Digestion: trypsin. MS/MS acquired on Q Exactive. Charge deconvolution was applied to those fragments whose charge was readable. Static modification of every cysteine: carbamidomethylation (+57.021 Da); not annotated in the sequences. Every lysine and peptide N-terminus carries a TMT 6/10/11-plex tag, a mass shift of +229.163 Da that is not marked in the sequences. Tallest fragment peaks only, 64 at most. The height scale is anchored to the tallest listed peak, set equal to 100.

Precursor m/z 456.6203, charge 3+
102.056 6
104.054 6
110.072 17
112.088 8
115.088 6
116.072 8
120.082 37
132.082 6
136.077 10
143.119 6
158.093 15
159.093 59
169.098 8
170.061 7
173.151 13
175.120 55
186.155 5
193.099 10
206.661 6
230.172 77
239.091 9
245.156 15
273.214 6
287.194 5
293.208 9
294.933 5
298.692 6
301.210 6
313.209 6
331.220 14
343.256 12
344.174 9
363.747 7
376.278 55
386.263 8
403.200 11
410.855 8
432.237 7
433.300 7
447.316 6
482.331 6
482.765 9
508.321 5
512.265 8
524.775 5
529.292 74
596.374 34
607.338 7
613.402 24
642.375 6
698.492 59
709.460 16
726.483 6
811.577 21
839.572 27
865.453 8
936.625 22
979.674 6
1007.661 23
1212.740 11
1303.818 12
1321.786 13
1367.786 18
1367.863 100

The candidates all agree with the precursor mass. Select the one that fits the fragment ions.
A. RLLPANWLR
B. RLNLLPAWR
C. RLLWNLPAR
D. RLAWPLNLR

It's B: RLNLLPAWR. The b and y ion matches total 1 for A, 10 for B, 1 for C and 1 for D.

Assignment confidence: 0.98
Marked peaks:
175.12 → y1
432.24 → y3
529.29 → y4
642.38 → y5
613.40 → b3
726.48 → b4
363.75 → b4++
839.57 → b5
936.63 → b6
1007.66 → b7
158.09 → y1-NH3
344.17 → y2-NH3
512.27 → y4-NH3
482.33 → b2-NH3
596.37 → b3-NH3
298.69 → b3-NH3++
709.46 → b4-NH3
698.49 → a4
811.58 → a5
979.67 → a7
1367.86 → precursor
112.09 → imm. R-NH3
159.09 → imm. W
230.17 → whole tag